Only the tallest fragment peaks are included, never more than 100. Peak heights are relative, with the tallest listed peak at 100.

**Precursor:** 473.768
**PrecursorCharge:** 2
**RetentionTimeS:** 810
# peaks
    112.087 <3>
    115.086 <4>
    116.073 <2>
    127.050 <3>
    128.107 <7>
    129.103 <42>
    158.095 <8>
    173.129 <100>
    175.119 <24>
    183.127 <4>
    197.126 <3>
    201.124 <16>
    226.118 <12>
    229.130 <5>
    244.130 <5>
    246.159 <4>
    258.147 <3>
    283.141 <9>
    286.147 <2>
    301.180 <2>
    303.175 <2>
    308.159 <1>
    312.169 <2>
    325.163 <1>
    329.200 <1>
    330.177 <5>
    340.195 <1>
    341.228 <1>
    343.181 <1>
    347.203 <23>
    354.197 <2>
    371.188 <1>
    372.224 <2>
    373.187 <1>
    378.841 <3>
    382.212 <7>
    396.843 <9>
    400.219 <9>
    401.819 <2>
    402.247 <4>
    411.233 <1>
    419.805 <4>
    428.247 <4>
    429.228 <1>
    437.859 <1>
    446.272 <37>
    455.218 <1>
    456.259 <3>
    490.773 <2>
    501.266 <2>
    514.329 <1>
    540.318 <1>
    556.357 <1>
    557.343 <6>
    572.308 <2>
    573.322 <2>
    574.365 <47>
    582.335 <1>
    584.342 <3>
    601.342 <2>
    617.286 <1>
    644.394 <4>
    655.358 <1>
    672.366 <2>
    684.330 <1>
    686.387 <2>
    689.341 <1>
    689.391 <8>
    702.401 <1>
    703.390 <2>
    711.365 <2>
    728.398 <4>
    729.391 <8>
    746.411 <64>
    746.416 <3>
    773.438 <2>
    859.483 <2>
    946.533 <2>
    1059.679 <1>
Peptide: SLGDKVTAR [99%]
Intensity explained: 57%
Backbone bonds with an ion: 7 of 8
Source protein: Biotin-dependent acyl-coenzyme A carboxylase alpha3 subunit (Cgl0700, Q79VI2)
Position in protein: 118-126
Taxon: Corynebacterium glutamicum
Neutral mass: 945.521 Da
Stretches of unproven order: S1-L2
Identified fragments:
mz,ion
173.129,a2
574.365,y5
446.272,y4
175.119,y1
347.203,y3
201.124,b2
400.219,GDKV internal
689.391,y6
729.391,y7-NH3
158.095,y1-NH3
557.343,y5-NH3
330.177,y3-NH3
229.130,y2-NH3
244.130,DK internal
246.159,y2
728.398,y7-H2O
112.087,imm(R-NH3)
746.416,y7
258.147,b3
672.366,y6-NH3
946.533,p
501.266,b5
556.357,y5-H2O

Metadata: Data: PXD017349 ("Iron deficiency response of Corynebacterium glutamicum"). In terms of species, the sample is from Corynebacterium glutamicum ATCC 13032. The sample: strain: ATCC 13032; genotype: wild type; material: cells; medium: glucose minimal medium; time: late exponential phase; treatment: regular iron; dose: 36 µM iron. The sample was digested using trypsin. Acquired on TripleTOF 6600.